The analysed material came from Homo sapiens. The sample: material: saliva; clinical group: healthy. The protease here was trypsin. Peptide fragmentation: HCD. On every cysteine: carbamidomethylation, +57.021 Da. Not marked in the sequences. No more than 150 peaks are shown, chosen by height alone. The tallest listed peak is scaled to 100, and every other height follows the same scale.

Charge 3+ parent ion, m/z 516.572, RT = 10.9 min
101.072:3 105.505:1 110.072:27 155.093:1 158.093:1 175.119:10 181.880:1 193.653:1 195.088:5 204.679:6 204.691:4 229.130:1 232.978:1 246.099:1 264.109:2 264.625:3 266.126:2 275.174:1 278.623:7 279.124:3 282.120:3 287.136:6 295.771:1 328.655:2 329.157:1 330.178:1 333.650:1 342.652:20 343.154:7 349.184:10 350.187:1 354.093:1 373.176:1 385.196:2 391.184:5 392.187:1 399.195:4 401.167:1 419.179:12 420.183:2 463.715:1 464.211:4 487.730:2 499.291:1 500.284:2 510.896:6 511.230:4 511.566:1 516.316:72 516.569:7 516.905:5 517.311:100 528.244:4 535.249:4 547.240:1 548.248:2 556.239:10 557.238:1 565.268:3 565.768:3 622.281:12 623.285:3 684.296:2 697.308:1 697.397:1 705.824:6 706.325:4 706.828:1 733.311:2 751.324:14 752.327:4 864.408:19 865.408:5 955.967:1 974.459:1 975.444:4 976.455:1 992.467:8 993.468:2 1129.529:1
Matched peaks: 175.119 y1 +R; 349.184 y3 +SS; 464.211 y4 +D; 535.249 y5 +A; 622.281 y6 +S; 751.324 y7 +Q[Deamidated]; 864.408 y8 +L; 992.467 y9 +Q; 1129.529 y10 +H; 565.268 y10++; 705.824 y13++ +GSH; 195.088 b2 +HG; 282.120 b3 +S; 419.179 b4 +H; 556.239 b5 +H; 278.623 b5++; 684.296 b6 +Q; 342.652 b6++; 399.195 b7++ +L; 463.715 b8++ +Q[Deamidated]; 158.093 y1-NH3; 733.311 y7-H2O; 974.459 y9-H2O; 975.444 y9-NH3; 487.730 y9-H2O++; 697.308 y13-NH3++; 264.109 b3-H2O; 401.167 b4-H2O; 333.650 b6-H2O++; 391.184 a4; 528.244 a5; 510.896 precursor-NH3+++; 516.569 precursor+++; 266.126 internal HQ; 101.072 imm Q; 110.072 imm H; 279.124 b5++ M+1; 343.154 b6++ M+1; 350.187 y3 M+1; 392.187 a4 M+1; 420.183 b4 M+1; 511.230 precursor-NH3+++ M+1; 511.566 precursor-NH3+++ M+2; 516.905 precursor+++ M+1; 557.238 b5 M+1; 565.768 y10++ M+1; 623.285 y6 M+1; 706.325 y13++ M+1; 706.828 y13++ M+2; 752.327 y7 M+1; 865.408 y8 M+1; 976.455 y9-NH3 M+1; 993.468 y9 M+1
Ranked matches:
#1 HGSHHQLQ[Deamidated]SADSSR (99%)
PTMs: deamidation on Q8
Monoisotopic mass: 1546.6873 Da
Explained intensity: 56%
Bonds covered: 12 of 13
Source protein: Filaggrin (FLG, P20930)
Protein positions: 2005-2018
Species: Homo sapiens
Residues whose order the peaks leave open: none